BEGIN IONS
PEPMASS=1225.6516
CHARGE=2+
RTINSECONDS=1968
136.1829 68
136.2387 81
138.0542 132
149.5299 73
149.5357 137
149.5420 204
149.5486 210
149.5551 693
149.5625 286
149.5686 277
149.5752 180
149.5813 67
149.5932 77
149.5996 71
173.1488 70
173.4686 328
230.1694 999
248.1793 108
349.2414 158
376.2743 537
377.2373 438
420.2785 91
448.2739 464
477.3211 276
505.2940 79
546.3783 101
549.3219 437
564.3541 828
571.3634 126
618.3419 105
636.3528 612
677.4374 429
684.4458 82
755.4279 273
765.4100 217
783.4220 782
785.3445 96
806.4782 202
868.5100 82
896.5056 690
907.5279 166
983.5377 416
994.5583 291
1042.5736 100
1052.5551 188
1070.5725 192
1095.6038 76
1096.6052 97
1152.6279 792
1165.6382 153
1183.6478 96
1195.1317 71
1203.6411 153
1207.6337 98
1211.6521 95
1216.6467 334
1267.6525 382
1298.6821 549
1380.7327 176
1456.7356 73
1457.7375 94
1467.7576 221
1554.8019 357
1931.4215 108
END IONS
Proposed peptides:
1. [+229.1629]-FATSFISSIDGTSTEISTK[+229.1629] [0.99]
Mods: a TMT 6/10/11-plex tag on the N-terminus and a TMT 6/10/11-plex tag on K19
Calculated monoisotopic mass: 2449.2994 Da
Matched intensity: 75%
Bonds covered: 18 of 18
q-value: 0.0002
From protein: dynamin GTPase (CTHT_0059440, G0SER5)
Residues: 341-359
Observed mass: 2449.289 Da
Order not shown by the fragments: none
Matched peaks:
376.2743: y1
477.3211: y2
564.3541: y3
677.4374: y4
806.4782: y5
907.5279: y6
994.5583: y7
1095.6038: y8
1152.6279: y9
1267.6525: y10
1380.7327: y11
1467.7576: y12
1554.8019: y13
377.2373: b1
448.2739: b2
549.3219: b3
636.3528: b4
783.4220: b5
896.5056: b6
983.5377: b7
1070.5725: b8
1183.6478: b9
1298.6821: b10
1456.7356: b12
618.3419: b4-H2O
765.4100: b5-H2O
1052.5551: b8-H2O
1165.6382: b9-H2O
349.2414: a1
420.2785: a2
755.4279: a5
868.5100: a6
1042.5736: a8
1216.6467: precursor-H2O^2
230.1694: tag ion
1096.6052: y8 M+1
1457.7375: b12 M+1

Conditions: Organism of origin: Thermochaetoides thermophila. Recorded for this sample: strain: CGMCC 3.17990; material: mycelium; medium: CCM medium; time: 3 days growth; temperature: 30, 50 and 55 °C mixed in one TMT set; fraction: 10. Protease for the digest: trypsin. MS/MS on Q Exactive Plus, fragmentation by HCD.